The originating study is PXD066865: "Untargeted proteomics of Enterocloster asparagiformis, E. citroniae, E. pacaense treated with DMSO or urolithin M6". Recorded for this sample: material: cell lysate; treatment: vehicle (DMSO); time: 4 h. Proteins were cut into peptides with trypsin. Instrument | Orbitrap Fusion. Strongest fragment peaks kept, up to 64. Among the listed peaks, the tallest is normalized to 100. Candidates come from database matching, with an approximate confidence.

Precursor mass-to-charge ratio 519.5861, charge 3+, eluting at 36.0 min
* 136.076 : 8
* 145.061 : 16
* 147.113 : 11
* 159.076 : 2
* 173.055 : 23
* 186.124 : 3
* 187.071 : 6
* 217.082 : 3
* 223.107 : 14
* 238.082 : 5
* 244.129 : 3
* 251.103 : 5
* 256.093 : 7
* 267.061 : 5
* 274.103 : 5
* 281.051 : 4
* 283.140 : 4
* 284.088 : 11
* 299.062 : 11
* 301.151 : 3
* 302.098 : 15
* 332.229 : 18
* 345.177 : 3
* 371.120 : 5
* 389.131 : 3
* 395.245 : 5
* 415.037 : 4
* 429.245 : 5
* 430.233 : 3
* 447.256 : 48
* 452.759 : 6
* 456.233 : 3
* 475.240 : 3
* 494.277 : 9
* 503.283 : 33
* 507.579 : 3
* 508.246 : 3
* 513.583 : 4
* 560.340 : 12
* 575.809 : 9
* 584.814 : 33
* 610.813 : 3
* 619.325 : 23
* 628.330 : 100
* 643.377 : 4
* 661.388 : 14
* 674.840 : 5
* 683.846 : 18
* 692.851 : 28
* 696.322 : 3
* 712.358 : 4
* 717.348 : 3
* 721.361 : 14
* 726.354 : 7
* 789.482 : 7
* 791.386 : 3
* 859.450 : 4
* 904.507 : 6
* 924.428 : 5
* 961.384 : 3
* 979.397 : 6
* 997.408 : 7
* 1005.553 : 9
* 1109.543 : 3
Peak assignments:
- y1 +K, 147.113
- y3 +GK, 332.229
- y4 +N[+0.9840], 447.256
- y5 +I, 560.340
- y6 +T, 661.388
- y7 +K, 789.482
- y7(2+), 395.245
- y8 +D, 904.507
- y8(2+), 452.759
- y9 +T, 1005.553
- y9(2+), 503.283
- y10(2+) +Y, 584.814
- y11(2+) +S, 628.330
- y12(2+) +E, 692.851
- y13(2+) +G, 721.361
- b2 +DG, 173.055
- b3 +E, 302.098
- b4 +S, 389.131
- b9, 997.408
- y4-18, 429.245
- y4-17, 430.233
- y6-18, 643.377
- y9-18(2+), 494.277
- y10-18(2+), 575.809
- y11-18(2+), 619.325
- y12-18(2+), 683.846
- y13-18(2+), 712.358
- b3-18, 284.088
- b4-18, 371.120
- b9-18, 979.397
- a2, 145.061
- a3, 274.103
- precursor-18(3+), 513.583
- GE-28 internal, 159.076
- GK internal, 186.124
- GE internal, 187.071
- ES internal, 217.082
- SY-28 internal, 223.107
- DK internal, 244.129
- SY internal, 251.103
- N[+0.9840]GK internal, 301.151
- TDK internal, 345.177
- Y immonium, 136.076
Plausible peptides:
1. DGESYTDKTIN[+0.9840]GKK: 0.98
Modified residues: deamidation on N11 | Elemental formula: C65H105N17O27 | Calculated monoisotopic mass: 1555.7366 Da | Intensity explained: 86% | Cleavages seen: 12 of 13 | Protein match: Cell wall-binding repeat protein (CLOSTASPAR_06705, C0DBP8) | Protein positions: 181-194 | Protein's organism: [Clostridium] asparagiforme | Measured neutral mass: 1555.736 Da